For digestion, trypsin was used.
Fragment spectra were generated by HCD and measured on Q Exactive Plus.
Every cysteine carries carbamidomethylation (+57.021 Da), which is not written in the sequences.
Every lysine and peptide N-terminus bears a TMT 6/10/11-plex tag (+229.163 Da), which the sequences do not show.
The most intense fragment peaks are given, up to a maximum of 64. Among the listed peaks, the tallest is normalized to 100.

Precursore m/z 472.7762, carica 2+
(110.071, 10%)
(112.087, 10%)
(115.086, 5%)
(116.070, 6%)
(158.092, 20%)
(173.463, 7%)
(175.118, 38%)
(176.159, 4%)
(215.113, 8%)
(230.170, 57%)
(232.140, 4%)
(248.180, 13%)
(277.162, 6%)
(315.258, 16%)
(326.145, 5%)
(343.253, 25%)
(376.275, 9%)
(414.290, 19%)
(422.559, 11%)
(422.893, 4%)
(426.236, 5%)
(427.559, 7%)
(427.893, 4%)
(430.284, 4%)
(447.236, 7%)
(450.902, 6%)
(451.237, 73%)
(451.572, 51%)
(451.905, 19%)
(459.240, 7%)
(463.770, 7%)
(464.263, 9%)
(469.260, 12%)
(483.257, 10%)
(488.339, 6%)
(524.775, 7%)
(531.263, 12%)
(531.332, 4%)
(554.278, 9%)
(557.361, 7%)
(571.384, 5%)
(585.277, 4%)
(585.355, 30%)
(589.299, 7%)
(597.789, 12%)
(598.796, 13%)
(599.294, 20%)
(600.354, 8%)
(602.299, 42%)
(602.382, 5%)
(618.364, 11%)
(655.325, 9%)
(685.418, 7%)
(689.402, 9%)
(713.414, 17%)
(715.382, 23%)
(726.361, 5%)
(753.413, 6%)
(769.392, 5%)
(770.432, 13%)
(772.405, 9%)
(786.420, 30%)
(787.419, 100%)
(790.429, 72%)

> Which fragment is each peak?
175.118 y1 +R | 232.140 y2 +G | 531.263 y5 +GNQ | 602.299 y6 +A | 343.253 b1 +L | 414.290 b2 +A | 585.355 b4 +GN | 713.414 b5 +Q | 770.432 b6 +G | 158.092 y1-17 | 215.113 y2-17 | 585.277 y6-17 | 753.413 b6-17 | 315.258 a1 | 557.361 a4 | 685.418 a5 | 463.770 p-18^2 | 464.263 p-17^2 | 112.087 R-17 immonium | 230.170 cleaved tag

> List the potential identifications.
LAGNQGR (prob. 95%)

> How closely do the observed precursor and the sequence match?
Theory gives m/z 472.7774; the error is then -2.5 ppm.